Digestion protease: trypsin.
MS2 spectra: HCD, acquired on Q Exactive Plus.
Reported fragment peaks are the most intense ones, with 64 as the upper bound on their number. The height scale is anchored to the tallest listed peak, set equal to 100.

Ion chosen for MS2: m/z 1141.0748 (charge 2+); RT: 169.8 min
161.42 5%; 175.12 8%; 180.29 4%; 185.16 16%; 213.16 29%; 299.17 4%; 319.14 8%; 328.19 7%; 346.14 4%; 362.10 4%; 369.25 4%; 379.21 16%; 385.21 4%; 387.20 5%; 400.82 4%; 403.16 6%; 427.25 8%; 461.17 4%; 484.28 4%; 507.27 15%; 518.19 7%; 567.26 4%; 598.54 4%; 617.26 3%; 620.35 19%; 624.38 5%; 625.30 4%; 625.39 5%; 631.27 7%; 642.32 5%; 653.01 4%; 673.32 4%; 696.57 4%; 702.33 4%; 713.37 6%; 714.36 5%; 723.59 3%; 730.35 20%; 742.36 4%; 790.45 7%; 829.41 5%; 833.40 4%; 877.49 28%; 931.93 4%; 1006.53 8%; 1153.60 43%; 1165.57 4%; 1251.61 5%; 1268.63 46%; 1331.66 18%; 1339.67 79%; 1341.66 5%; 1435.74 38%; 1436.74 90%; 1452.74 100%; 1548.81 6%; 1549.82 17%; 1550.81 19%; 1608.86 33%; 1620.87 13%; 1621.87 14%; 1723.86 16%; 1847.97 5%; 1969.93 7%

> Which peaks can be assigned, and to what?
y1 +R 175.12; y3 +GF 379.21; y4 +Q 507.27; y5 +L 620.35; y7 +GL 790.45; y8 +S 877.49; y9 +E 1006.53; y10 +F 1153.60; y11 +D 1268.63; y12 +A 1339.67; y13 +L 1452.74; y15 +GV 1608.86; y16 +D 1723.86; y18 +DM 1969.93; b2 +VL 213.16; b4 +VD 427.25; b6 +MD 673.32; b7 +G 730.35; b8 +V 829.41; y11-NH3 1251.61; y13-NH3 1435.74; a2 185.16; internal-LQG 299.17; internal-LVD 328.19; internal-VDM 346.14; internal-DGVL 385.21; internal-MDGV 403.16

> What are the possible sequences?
VLVDMDGVLADFESGLLQGFR - probable, 90%

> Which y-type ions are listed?
y1, y3, y4, y5, y7, y8, y9, y10, y11, y12, y13, y15, y16 and y18.